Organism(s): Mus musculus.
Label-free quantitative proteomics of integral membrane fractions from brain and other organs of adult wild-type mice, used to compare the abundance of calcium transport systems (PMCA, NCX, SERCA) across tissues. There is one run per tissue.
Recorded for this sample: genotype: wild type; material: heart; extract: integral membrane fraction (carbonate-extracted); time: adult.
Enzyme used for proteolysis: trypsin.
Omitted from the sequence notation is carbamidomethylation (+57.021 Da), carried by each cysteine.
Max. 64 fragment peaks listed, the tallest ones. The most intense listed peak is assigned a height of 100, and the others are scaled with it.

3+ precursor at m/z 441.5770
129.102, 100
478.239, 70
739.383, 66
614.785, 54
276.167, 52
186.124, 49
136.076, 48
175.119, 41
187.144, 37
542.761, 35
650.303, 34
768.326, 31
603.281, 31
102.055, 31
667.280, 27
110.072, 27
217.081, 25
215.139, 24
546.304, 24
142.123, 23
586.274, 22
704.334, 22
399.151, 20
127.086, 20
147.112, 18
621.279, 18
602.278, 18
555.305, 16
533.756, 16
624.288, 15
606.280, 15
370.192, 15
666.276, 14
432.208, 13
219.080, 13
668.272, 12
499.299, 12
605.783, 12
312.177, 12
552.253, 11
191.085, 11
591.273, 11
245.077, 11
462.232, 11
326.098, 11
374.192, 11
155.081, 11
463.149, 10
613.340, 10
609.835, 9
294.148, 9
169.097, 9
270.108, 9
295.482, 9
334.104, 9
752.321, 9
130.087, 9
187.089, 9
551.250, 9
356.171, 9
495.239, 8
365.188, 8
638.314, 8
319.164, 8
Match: NVEIKPSDKHR
How sure: good, 90%
PTMs: none
Molecular formula: C56H95N19O18
Intensity explained: 20%
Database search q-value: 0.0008
Protein's organism: Mus musculus
Order not shown by the fragments: N1-K5, P6-S7, D8-K9
Fragment annotation: immonium E at 102.055; immonium H at 110.072; y1+ at 175.119; a2+ at 186.124; y2+ at 312.177; y6++ at 370.192; y9-H2O++ at 546.304; y4+ at 555.305; y6+ at 739.383
Likely co-fragmented peptide: M(ox)ADEAGSEAHREGETR, 4+, precursor 441.19. Ions: b2+ at 219.080; y2+ at 276.167; b3+ at 334.104; y4+ at 462.232; b4+ at 463.149; y5+ at 591.273